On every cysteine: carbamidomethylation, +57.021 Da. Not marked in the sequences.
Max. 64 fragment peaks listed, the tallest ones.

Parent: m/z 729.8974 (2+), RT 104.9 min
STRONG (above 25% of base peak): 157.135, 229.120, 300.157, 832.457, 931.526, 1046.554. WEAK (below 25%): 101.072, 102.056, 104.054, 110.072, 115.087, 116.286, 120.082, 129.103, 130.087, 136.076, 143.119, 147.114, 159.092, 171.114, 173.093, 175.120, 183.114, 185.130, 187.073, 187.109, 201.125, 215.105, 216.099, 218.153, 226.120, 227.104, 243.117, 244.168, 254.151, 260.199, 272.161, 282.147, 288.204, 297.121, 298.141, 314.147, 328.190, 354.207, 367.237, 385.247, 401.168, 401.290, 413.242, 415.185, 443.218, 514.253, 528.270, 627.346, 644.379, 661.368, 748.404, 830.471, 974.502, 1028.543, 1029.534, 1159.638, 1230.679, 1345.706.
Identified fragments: y1 = 175.120; y2 = 288.204; y3 = 401.290; y5 = 644.379; y7 = 832.457; y8 = 931.526; y9 = 1046.554; y10 = 1159.638; y11 = 1230.679; y12 = 1345.706; b2 = 229.120; b3 = 300.157; b4 = 413.242; b5 = 528.270; y9-H2O = 1028.543; y9-NH3 = 1029.534; b3-H2O = 282.147; a2 = 201.125; a3 = 272.161; a4 = 385.247; int AI-CO = 157.135; int AI = 185.130; int DA = 187.073; int DV-CO = 187.109; int DV = 215.105; int IDV = 328.190; int DAID = 415.185; imm(E) = 102.056
Interpretation: LDAIDVTSNEILR
How sure: very strong, 99%
Calculated mass: 1457.7726 Da
Mass error: +5.3 ppm
Explained intensity: 74%
Bonds covered: 10 of 12
Protein match: Snl1p (SNL1, Q59NB3)
Species: Candida albicans
Precursor neutral mass: 1457.780 Da

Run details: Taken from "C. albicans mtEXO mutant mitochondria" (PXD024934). Organism: Candida albicans. Conditions of this sample: material: isolated mitochondria; extract: FASP trypsin digest. Cleavage enzyme: trypsin. Fragment spectra were generated by HCD and measured on LTQ Orbitrap Elite.